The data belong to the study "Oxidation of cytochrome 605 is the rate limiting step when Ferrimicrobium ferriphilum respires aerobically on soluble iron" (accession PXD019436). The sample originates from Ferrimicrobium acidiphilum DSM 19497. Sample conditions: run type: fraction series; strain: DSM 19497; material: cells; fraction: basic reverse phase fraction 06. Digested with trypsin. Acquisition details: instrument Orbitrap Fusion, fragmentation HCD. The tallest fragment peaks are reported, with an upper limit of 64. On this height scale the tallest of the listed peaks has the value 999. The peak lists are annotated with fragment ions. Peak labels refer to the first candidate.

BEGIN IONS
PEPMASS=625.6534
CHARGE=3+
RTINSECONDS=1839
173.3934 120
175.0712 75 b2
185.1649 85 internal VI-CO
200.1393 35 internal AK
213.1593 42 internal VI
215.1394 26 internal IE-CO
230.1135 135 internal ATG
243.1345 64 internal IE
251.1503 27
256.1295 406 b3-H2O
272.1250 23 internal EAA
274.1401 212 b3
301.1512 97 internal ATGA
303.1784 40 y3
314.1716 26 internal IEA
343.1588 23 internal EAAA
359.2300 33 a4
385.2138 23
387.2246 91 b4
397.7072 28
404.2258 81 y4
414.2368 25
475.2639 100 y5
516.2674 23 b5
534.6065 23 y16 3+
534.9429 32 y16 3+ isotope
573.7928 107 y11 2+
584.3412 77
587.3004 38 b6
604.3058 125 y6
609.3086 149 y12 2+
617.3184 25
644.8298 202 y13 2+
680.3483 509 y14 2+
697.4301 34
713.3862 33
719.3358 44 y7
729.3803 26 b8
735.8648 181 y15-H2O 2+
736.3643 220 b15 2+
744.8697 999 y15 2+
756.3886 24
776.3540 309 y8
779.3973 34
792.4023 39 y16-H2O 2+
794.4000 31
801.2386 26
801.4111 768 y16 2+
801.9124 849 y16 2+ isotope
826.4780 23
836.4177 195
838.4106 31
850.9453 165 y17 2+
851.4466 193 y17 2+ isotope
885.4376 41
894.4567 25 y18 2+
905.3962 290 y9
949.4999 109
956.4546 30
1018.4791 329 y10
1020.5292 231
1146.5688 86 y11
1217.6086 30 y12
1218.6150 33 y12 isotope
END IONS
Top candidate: SSVIEAAAKLEGDEATGAR
Confidence: 99%
Modifications: none
Elemental formula: C77H131N23O31
Calculated mass: 1873.9381 Da
Intensity explained: 86%
Bonds covered: 16 of 18
Observed mass: 1873.938 Da